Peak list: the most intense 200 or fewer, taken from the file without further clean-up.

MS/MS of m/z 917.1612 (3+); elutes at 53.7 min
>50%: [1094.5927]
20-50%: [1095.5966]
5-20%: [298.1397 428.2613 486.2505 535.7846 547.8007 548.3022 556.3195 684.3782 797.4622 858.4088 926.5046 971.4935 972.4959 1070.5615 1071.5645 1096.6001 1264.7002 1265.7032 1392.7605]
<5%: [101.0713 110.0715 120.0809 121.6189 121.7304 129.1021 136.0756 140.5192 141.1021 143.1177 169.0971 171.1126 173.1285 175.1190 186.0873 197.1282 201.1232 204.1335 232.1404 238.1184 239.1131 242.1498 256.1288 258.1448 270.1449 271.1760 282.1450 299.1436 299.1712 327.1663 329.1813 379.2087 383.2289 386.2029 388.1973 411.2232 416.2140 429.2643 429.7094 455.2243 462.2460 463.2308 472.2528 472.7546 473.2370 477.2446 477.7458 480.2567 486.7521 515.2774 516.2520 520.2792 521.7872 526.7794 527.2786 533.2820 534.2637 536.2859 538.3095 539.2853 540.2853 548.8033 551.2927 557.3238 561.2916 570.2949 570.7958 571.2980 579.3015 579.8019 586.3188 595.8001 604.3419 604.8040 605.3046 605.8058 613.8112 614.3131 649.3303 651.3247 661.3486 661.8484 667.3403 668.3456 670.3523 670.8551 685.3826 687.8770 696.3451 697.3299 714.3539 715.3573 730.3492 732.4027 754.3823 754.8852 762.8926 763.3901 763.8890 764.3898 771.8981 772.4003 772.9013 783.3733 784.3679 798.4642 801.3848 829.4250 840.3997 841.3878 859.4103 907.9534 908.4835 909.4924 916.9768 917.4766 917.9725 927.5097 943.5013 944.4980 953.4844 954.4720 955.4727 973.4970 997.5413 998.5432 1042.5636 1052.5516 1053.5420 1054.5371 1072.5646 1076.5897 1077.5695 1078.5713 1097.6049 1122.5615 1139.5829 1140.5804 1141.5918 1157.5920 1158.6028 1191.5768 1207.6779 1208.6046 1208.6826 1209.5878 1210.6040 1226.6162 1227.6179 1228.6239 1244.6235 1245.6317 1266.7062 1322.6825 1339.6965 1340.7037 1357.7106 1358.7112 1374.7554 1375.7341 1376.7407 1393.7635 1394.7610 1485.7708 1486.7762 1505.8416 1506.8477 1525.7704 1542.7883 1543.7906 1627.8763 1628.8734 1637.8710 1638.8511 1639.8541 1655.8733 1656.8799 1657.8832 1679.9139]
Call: QLHTAYSGLVSSLQGLPAELQQPVGR, confident
PTMs: none; Formula: C121H197N35O38; Theoretical neutral mass: 2748.4559 Da; From protein: Perilipin-4 (PLIN4, Q96Q06); Taxon: Homo sapiens; Neutral mass: 2748.462 Da; Residues whose order the peaks leave open: Q1-L2, P23-V24
Matched peaks:
y1: 175.12
y2: 232.14
y4: 428.26
y5: 556.32
y6: 684.38
y7: 797.46
y8: 926.50
y9: 997.54
y10: 1094.59
y10++: 547.80
y11: 1207.68
y11++: 604.34
y12: 1264.70
y13: 1392.76
y14: 1505.84
y16: 1679.91
b2: 242.15
b3: 379.21
b4: 480.26
b5: 551.29
b6: 714.35
b7: 801.38
b8: 858.41
b8++: 429.71
b9: 971.49
b9++: 486.25
b10: 1070.56
b10++: 535.78
b11: 1157.59
b11++: 579.30
b12: 1244.62
b13: 1357.71
b14: 1485.77
b15: 1542.79
b15++: 771.90
b16: 1655.87
y10-H2O: 1076.59
y10-NH3: 1077.57
y13-H2O: 1374.76
y13-NH3: 1375.73
y13-H2O++: 687.88
b4-H2O: 462.25
b4-NH3: 463.23
b5-H2O: 533.28
b5-NH3: 534.26
b6-H2O: 696.35
b6-NH3: 697.33
b7-H2O: 783.37
b8-H2O: 840.40
b8-NH3: 841.39
b9-H2O: 953.48
b9-NH3: 954.47
b9-H2O++: 477.24
b10-H2O: 1052.55
b10-NH3: 1053.54
b10-H2O++: 526.78
b11-H2O: 1139.58
b11-H2O++: 570.29
b12-H2O: 1226.62
b12-H2O++: 613.81
b13-H2O: 1339.70
b13-H2O++: 670.35
b15-NH3: 1525.77
b15-H2O++: 762.89
b15-NH3++: 763.39
b16-H2O: 1637.87
b16-NH3: 1638.85
a1: 101.07
a9: 943.50
a10: 1042.56
a16: 1627.88
internal PA-CO: 141.10
internal GL-CO: 143.12
internal PA: 169.10
internal GL: 171.11
internal SL-CO: 173.13
internal QG: 186.09
internal PV: 197.13
internal SL: 201.12
internal HT: 239.11
internal SGL: 258.14
internal PAE: 298.14
internal LQG: 299.17
internal SLQ: 329.18
internal SLQG: 386.20
internal LPAE: 411.22
internal SSLQ: 416.21
internal PAELQ: 539.29
internal PAELQQ: 667.34
Imm-H: 110.07
Imm-Y: 136.08
internal PAE 13C: 299.14
y4 13C: 429.26
b9-H2O++ 13C: 477.75
b9++ 13C: 486.75
b10-H2O++ 13C: 527.28
b10++ 13C: 536.29
internal PAELQ 13C: 540.29
y10++ 13C: 548.30
y10++ 13C2: 548.80
y5 13C: 557.32
b11-H2O++ 13C: 570.80
b11-H2O++ 13C2: 571.30
b11++ 13C: 579.80
b12-H2O++ 13C: 614.31
internal PAELQQ 13C: 668.35
b13-H2O++ 13C: 670.86
y6 13C: 685.38
b6 13C: 715.36
b15-NH3++ 13C: 763.89
b15-NH3++ 13C2: 764.39
b15++ 13C: 772.40
b15++ 13C2: 772.90
y7 13C: 798.46
b8 13C: 859.41
y8 13C: 927.51
a9 13C: 944.50
b9-NH3 13C: 955.47
b9 13C: 972.50
b9 13C2: 973.50
y9 13C: 998.54
b10-NH3 13C: 1054.54
b10 13C: 1071.56
b10 13C2: 1072.56
y10-NH3 13C: 1078.57
y10 13C: 1095.60
y10 13C2: 1096.60
y10 13C3: 1097.60
b11-H2O 13C: 1140.58
b11-H2O 13C2: 1141.59
b11 13C: 1158.60
y11 13C: 1208.68
b12-H2O 13C: 1227.62
b12-H2O 13C2: 1228.62
b12 13C: 1245.63
y12 13C: 1265.70
y12 13C2: 1266.71
b13-H2O 13C: 1340.70
b13 13C: 1358.71
y13-NH3 13C: 1376.74
y13 13C: 1393.76
y13 13C2: 1394.76
b14 13C: 1486.78
y14 13C: 1506.85
b15 13C: 1543.79
a16 13C: 1628.87
b16-NH3 13C: 1639.85
b16 13C: 1656.88
b16 13C2: 1657.88

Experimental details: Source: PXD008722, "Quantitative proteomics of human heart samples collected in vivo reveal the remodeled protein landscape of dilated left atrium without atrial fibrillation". The sample is from Homo sapiens. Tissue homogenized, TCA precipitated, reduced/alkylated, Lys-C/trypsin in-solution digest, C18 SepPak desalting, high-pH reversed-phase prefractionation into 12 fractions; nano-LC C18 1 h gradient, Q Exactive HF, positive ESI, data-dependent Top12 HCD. Conditions of this sample: material: right atrium biopsy; clinical group: mitral valve regurgitation; fraction: 5. Proteolysis was carried out with trypsin. MS/MS fragmentation: HCD.